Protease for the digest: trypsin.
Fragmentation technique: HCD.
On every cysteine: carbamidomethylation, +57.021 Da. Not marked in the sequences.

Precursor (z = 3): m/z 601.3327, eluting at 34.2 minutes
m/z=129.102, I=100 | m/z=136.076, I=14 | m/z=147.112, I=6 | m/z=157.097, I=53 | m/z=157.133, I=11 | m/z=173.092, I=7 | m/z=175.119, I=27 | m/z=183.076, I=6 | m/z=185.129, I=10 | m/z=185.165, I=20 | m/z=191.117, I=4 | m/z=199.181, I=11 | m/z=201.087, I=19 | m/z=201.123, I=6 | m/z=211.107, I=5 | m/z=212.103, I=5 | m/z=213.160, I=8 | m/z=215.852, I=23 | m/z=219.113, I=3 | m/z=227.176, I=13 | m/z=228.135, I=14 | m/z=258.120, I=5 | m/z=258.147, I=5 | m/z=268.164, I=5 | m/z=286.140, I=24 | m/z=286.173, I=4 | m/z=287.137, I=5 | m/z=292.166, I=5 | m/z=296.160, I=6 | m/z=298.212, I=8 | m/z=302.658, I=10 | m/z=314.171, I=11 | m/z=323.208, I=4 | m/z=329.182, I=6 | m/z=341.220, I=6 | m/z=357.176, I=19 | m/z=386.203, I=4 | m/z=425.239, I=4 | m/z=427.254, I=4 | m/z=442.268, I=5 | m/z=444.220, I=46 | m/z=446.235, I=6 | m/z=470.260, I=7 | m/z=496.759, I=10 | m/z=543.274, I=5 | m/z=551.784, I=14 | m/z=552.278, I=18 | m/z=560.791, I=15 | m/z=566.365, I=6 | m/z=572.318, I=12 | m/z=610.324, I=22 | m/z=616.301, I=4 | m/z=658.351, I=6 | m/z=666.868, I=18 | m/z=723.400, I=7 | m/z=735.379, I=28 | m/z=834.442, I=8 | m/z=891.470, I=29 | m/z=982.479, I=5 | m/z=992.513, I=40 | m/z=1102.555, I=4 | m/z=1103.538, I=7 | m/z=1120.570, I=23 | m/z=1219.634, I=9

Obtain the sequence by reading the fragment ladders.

Converting the precursor at m/z 601.3327 (3+) to neutral mass gives 1800.976 Da.

y ions in order from the C-terminus, measured from water plus a proton (19.018):
y1 175.119: +156.101 = R
y ion 444.220: +269.101 = a stretch of undetermined residues
y ion 572.318: +128.098 = K
y ion 735.379: +163.061 = Y
y ion 834.442: +99.063 = V
y ion 891.470: +57.028 = G
y ion 992.513: +101.043 = T
y ion 1120.570: +128.057 = Q
y ion 1219.634: +99.064 = V
Taking the last y ion from MH+ leaves 582.35 = a stretch of undetermined residues

b ladder as read from the N-terminus, with a proton (1.007) as the base:
b ion 157.097: +156.090 = perhaps R, or G + V (order unknown)
b ion 286.140: +129.043 = E
b ion 357.176: +71.036 = A
b ion 470.260: +113.084 = L/I

The complement of y 1219.634 lies 113.10 from b 470.260: L/I

These steps get as far as {156.090}EALLVQTGVYK{269.101}R, leaving the gaps open. L stands for leucine or isoleucine, which have the same mass.

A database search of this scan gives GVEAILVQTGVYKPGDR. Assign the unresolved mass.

156.090: GV, 156.090 by calculation
269.101: PGD, 269.101 by calculation
Whole peptide: calculated 1800.973 Da, measured 1800.976.

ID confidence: firm, 99%
What each peak is: 175.119 [y1] | 444.220 [y4] | 572.318 [y5] | 735.379 [y6] | 834.442 [y7] | 891.470 [y8] | 446.235 [y8(2+)] | 992.513 [y9] | 496.759 [y9(2+)] | 1120.570 [y10] | 560.791 [y10(2+)] | 1219.634 [y11] | 610.324 [y11(2+)] | 666.868 [y12(2+)] | 723.400 [y13(2+)] | 157.097 [b2] | 286.140 [b3] | 357.176 [b4] | 470.260 [b5] | 1102.555 [y10-H2O] | 1103.538 [y10-NH3] | 551.784 [y10-H2O(2+)] | 552.278 [y10-NH3(2+)] | 658.351 [y12-NH3(2+)] | 129.102 [a2] | 258.147 [a3] | 329.182 [a4] | 442.268 [a5] | 157.133 [internal-AI-CO] | 173.092 [internal-EA-CO] | 183.076 [internal-EA-H2O] | 185.129 [internal-AI] | 185.165 [internal-LV-CO] | 199.181 [internal-IL-CO] | 201.087 [internal-EA] | 213.160 [internal-LV] | 227.176 [internal-IL] | 228.135 [internal-VQ] | 287.137 [internal-QTG] | 292.166 [internal-YK] | 296.160 [internal-EAI-H2O] | 298.212 [internal-AIL] | 314.171 [internal-EAI] | 341.220 [internal-LVQ] | 386.203 [internal-VQTG] | 427.254 [internal-EAIL] | 136.076 [immonium Y]